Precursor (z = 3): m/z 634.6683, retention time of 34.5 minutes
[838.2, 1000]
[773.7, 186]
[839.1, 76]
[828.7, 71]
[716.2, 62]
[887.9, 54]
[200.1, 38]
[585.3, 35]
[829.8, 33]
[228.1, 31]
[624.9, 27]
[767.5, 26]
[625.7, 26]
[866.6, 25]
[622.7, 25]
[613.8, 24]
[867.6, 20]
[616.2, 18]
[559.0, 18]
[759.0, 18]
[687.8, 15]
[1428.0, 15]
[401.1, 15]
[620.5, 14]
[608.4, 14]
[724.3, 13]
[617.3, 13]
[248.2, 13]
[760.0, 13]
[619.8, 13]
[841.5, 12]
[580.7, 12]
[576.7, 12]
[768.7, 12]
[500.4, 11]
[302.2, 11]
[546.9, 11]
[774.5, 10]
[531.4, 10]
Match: [+57.0215]-AVEDGVNVIGLTRGTDTK - 0.35
Neutral mass: 1900.983 Da
Peaks accounted for:
- 200.1: a_2
- 228.1: b_2
- 613.8: b_12²⁺
- 716.2: y_14²⁺
- 773.7: y_15²⁺
- 838.2: y_16²⁺
- 887.9: y_17²⁺

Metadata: The sample was prepared from Bacillus subtilis subsp. subtilis str. 168. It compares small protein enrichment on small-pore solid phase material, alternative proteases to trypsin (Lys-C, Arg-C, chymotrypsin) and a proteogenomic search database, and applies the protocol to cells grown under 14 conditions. Conditions of this sample: strain: 168 trp+; material: cells (intracellular proteins); extract: Lys-C digest; method: LTQ Orbitrap Elite, CID. Protein cleavage by trypsin. Fragmentation technique: CID. Fragment tolerance: 0.5 m/z.